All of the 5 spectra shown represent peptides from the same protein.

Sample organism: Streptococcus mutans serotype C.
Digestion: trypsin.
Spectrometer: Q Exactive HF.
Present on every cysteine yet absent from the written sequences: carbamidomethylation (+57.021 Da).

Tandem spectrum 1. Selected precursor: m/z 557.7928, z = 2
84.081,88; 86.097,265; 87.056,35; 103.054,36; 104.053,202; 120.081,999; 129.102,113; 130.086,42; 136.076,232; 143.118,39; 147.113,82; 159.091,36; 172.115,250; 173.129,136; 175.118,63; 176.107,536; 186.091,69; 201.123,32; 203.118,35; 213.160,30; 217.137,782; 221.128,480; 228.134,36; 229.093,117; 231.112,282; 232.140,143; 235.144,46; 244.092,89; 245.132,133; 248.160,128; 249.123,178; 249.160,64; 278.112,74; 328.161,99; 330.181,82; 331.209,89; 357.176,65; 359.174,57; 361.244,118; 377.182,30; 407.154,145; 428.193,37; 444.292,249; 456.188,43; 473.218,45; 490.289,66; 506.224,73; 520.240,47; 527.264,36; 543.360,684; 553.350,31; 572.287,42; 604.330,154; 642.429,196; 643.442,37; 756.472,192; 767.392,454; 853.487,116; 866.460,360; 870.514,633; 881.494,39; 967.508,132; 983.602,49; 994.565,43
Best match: FTVYNELTK
P(correct): 99%
Explained peaks:
m/z 84.081: immonium K-NH3
m/z 86.097: immonium L/I
m/z 87.056: immonium N
m/z 120.081: immonium F
m/z 129.102: y_1-H2O
m/z 130.086: y_1-NH3
m/z 136.076: immonium Y
m/z 147.113: y_1
m/z 221.128: a_2
m/z 231.112: b_2-H2O
m/z 248.160: y_2
m/z 249.123: b_2
m/z 330.181: b_3-H2O
m/z 357.176: internal NEL
m/z 361.244: y_3
m/z 377.182: internal VYN
m/z 407.154: internal YNE
m/z 490.289: y_4
m/z 506.224: internal VYNE
m/z 520.240: internal YNEL
m/z 604.330: y_5
m/z 767.392: y_6
m/z 866.460: y_7
m/z 967.508: y_8
Another precursor seems to contribute: MINNVVLVGR (2+, m/z 557.82): y_1 175.118, y_2 232.140, b_2 245.132, y_3 331.209, b_3 359.174, y_4 444.292, b_4 473.218, y_5 543.360, b_5 572.287, y_6 642.429, y_7 756.472, y_8 870.514, y_9 983.602

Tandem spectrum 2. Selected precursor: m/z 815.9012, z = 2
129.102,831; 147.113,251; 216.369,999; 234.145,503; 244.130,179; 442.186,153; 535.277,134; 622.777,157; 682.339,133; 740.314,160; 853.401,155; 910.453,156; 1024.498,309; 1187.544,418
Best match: LSDKYNEVFSDVSK
P(correct): 99%
Explained peaks:
m/z 129.102: y_1-H2O
m/z 147.113: y_1
m/z 234.145: y_2
m/z 244.130: internal DK
m/z 535.277: y_5
m/z 682.339: y_6
m/z 910.453: y_8
m/z 1024.498: y_9
m/z 1187.544: y_10

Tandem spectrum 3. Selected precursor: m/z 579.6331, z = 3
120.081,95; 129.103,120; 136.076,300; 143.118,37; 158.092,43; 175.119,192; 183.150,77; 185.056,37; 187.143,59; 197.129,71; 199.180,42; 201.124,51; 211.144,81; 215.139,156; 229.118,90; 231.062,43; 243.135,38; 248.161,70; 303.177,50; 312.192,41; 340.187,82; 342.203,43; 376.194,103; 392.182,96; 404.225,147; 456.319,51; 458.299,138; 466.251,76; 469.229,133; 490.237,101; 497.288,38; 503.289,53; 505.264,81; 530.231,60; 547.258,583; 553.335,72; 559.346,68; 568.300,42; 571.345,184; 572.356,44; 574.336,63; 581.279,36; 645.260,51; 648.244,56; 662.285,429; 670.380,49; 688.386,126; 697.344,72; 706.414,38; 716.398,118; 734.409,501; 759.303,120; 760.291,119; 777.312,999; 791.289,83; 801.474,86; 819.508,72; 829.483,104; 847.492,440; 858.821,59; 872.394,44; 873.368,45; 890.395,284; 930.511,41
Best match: KTILDYLIDDGNSNR
P(correct): 99%
Explained peaks:
m/z 136.076: immonium Y
m/z 158.092: y_1-NH3
m/z 175.119: y_1
m/z 187.143: internal TI-CO
m/z 197.129: internal TI-H2O
m/z 201.124: internal LD-CO
m/z 215.139: internal TI
m/z 229.118: internal LD
m/z 231.062: internal DD
m/z 342.203: internal ILD
m/z 376.194: y_3
m/z 392.182: internal LDY
m/z 456.319: b_4
m/z 490.237: y_4
m/z 505.264: internal ILDY
m/z 530.231: y_5-NH3
m/z 547.258: y_5
m/z 553.335: b_5-H2O
m/z 571.345: b_5
m/z 645.260: y_6-NH3
m/z 662.285: y_6
m/z 706.414: a_6
m/z 716.398: b_6-H2O
m/z 734.409: b_6
m/z 759.303: y_7-H2O
m/z 760.291: y_7-NH3
m/z 777.312: y_7
m/z 829.483: b_7-H2O
m/z 847.492: b_7
m/z 872.394: y_8-H2O
m/z 873.368: y_8-NH3
m/z 890.395: y_8

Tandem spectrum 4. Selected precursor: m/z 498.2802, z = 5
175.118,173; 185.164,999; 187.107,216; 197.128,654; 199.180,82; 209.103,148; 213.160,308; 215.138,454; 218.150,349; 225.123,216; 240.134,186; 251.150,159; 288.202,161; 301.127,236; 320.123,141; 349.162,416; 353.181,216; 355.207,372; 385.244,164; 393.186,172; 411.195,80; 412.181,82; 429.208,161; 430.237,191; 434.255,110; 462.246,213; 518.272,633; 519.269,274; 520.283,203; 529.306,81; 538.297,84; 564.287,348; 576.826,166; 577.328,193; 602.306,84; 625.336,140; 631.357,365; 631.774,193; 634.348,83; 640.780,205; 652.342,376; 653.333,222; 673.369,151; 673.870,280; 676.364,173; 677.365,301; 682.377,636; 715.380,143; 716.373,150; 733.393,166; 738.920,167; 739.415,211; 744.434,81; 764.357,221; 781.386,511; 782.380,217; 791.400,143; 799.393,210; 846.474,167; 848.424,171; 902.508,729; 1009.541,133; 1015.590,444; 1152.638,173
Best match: ELQKGNEIVLPNHLGTLLYHAK
P(correct): 99%
Explained peaks:
m/z 185.164: internal IV-CO
m/z 209.103: internal HA
m/z 213.160: internal IV
m/z 215.138: a_2
m/z 218.150: y_2
m/z 225.123: b_2-H2O
m/z 251.150: internal HL
m/z 301.127: internal YH
m/z 349.162: internal PNH
m/z 353.181: b_3-H2O
m/z 355.207: y_3
m/z 385.244: internal LGTL
m/z 429.208: internal KGNE
m/z 462.246: internal LPNH
m/z 518.272: y_4
m/z 519.269: internal PNHLG
m/z 538.297: b_5-H2O
m/z 576.826: y_10^2+
m/z 577.328: y_10^2+ isotope
m/z 625.336: y_11-NH3^2+
m/z 631.357: y_5
m/z 652.342: b_6-H2O
m/z 673.369: y_12-H2O^2+
m/z 673.870: y_12-NH3^2+
m/z 682.377: y_12^2+
m/z 738.920: y_13^2+
m/z 739.415: y_13^2+ isotope
m/z 744.434: y_6
m/z 781.386: b_7-H2O
m/z 799.393: b_7
m/z 902.508: y_8
m/z 1015.590: y_9

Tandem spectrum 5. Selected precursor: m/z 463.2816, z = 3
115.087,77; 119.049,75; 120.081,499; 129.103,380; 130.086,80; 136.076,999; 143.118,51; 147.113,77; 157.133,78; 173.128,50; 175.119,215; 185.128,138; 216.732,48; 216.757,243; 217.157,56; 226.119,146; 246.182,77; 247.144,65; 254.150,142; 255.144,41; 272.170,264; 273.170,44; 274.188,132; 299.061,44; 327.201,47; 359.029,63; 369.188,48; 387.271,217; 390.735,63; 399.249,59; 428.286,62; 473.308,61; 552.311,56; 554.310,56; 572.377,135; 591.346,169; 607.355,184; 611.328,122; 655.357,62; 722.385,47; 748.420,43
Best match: KVLSYPQVNIVK
P(correct): 99%
Explained peaks:
m/z 129.103: y_1-H2O
m/z 130.086: y_1-NH3
m/z 136.076: immonium Y
m/z 147.113: y_1
m/z 246.182: y_2
m/z 327.201: internal VNI
m/z 390.735: y_7-NH3^2+
m/z 399.249: y_7^2+
m/z 428.286: b_4
m/z 473.308: y_4
m/z 552.311: internal PQVNI
m/z 572.377: y_5
m/z 591.346: b_5

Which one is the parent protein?
CRISPR-associated endonuclease Cas9 (cas9, Q8DTE3).

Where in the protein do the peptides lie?
LSDKYNEVFSDVSK (343-356), FTVYNELTK (518-526), KTILDYLIDDGNSNR (678-692), KVLSYPQVNIVK (1064-1075), ELQKGNEIVLPNHLGTLLYHAK (1201-1222).

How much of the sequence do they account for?
The peptides include 72 of the 1345 residues of the protein (5%).